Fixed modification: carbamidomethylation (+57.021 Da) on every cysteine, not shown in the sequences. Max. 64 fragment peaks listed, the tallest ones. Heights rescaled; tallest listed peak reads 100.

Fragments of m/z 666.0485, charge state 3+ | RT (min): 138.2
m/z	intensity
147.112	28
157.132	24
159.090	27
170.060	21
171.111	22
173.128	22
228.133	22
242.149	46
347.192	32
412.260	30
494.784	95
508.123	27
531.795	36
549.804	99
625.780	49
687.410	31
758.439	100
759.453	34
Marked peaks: 147.112 y1 +K, 347.192 y3 +AE, 687.410 y6 +LNI, 758.439 y7 +A, 171.111 b2 +IG, 412.260 b5 +LAG, 242.149 internal-GLA
Top candidate: IGLAGLAVMGQNLALNIAEK
Chance of being right: 0.90
Other possibilities: none
Modified residues: none; Theoretical neutral mass: 1995.1187 Da; Mass error: +2.5 ppm; Observed mass: 1995.124 Da

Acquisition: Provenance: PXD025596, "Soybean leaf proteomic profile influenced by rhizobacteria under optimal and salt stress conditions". The sample derives from Glycine max. Cleavage enzyme: trypsin. These spectra were measured on Q Exactive HF.